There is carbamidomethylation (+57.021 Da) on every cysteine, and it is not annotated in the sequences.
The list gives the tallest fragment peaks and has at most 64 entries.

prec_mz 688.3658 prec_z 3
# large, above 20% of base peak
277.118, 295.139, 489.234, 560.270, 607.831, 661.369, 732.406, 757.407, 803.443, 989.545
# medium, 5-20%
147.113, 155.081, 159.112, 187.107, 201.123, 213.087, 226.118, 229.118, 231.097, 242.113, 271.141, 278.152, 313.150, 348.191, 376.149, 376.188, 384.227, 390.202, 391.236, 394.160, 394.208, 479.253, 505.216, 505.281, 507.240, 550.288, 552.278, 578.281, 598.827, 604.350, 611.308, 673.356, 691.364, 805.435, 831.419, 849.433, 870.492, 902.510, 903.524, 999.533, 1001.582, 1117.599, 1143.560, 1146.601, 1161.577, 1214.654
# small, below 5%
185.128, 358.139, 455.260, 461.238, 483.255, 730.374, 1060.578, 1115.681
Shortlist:
- ETYLALGTPGASVAAGVNLMK (99%)
Calculated monoisotopic mass: 2062.0769 Da
Precursor mass error: -0.6 ppm
Identified fragments: 147.113 [y_1] | 278.152 [y_2] | 391.236 [y_3] | 505.281 [y_4] | 604.350 [y_5] | 661.369 [y_6] | 732.406 [y_7] | 803.443 [y_8] | 902.510 [y_9] | 989.545 [y_10] | 1060.578 [y_11] | 1117.599 [y_12] | 1214.654 [y_13] | 607.831 [y_13(2+)] | 231.097 [b_2] | 394.160 [b_3] | 507.240 [b_4] | 578.281 [b_5] | 691.364 [b_6] | 849.433 [b_8] | 1161.577 [b_12] | 598.827 [y_13-18(2+)] | 213.087 [b_2-18] | 376.149 [b_3-18] | 489.234 [b_4-18] | 560.270 [b_5-18] | 673.356 [b_6-18] | 730.374 [b_7-18] | 831.419 [b_8-18] | 1143.560 [b_12-18] | 550.288 [a_5] | 155.081 [int(PG)] | 159.112 [int(SV-28)] | 185.128 [int(LA)] | 187.107 [int(SV)] | 226.118 [int(PGA)] | 271.141 [int(GVN)] | 313.150 [int(GTPG)] | 348.191 [int(YLA)] | 384.227 [int(GVNL)] | 483.255 [int(PGASVA)]

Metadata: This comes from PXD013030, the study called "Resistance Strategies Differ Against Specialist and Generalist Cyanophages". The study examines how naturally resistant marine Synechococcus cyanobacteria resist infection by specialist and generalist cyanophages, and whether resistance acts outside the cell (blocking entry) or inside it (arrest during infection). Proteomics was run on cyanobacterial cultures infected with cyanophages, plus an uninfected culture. Recorded for this sample: organism: Synechococcus; treatment: uninfected. The proteins underwent trypsin digestion. MS instrument: Q Exactive | fragmentation: HCD.